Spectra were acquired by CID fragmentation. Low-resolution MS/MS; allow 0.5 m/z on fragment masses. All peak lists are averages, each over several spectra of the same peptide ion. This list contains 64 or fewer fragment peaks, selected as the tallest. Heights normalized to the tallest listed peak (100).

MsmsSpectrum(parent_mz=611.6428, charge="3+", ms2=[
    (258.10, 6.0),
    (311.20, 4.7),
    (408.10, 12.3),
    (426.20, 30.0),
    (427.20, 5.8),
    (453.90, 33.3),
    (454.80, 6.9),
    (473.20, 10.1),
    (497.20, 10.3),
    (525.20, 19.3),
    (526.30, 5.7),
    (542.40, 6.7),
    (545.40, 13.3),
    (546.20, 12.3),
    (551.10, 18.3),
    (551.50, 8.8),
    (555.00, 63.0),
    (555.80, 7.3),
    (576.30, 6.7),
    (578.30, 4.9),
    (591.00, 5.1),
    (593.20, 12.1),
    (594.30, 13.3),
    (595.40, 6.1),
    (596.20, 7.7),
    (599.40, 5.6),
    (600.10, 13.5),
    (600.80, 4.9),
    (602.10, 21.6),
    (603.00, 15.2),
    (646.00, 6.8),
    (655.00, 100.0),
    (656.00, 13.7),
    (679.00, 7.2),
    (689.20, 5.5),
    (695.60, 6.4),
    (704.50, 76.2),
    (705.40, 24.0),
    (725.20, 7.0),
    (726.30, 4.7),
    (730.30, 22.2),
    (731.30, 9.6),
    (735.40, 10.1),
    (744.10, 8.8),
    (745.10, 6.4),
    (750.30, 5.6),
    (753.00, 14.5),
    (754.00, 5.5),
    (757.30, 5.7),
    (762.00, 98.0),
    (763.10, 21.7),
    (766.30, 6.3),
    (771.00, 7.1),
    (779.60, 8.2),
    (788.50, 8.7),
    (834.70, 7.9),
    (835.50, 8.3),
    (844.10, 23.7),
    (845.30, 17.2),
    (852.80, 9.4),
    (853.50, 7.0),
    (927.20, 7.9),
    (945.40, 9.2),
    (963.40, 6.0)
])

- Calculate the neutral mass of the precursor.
  1831.907 Da, i.e. (m/z − 1.00728) × 3.

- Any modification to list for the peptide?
  Yes, it is modified: cyclisation to pyroglutamate on Q1.

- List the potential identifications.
  Q[Gln->pyro-Glu]AKDVAESDRGFSLAQK (prob. 99%)

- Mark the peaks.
  258.10 is y(2)-NH3; 311.20 is b(3); 408.10 is b(4)-H2O; 426.20 is b(4); 427.20 is b(4) M+1; 453.90 is y(8)^2+; 525.20 is b(5); 526.30 is b(5) M+1; 542.40 is b(10)^2+; 551.10 is y(15)^3+; 555.00 is y(10)^2+; 578.30 is b(6)-H2O; 596.20 is b(6); 655.00 is y(12)^2+; 704.50 is y(13)^2+; 725.20 is b(7); 735.40 is b(14)-H2O^2+; 750.30 is y(7); 753.00 is y(14)-H2O^2+; 762.00 is y(14)^2+; 844.10 is b(16)^2+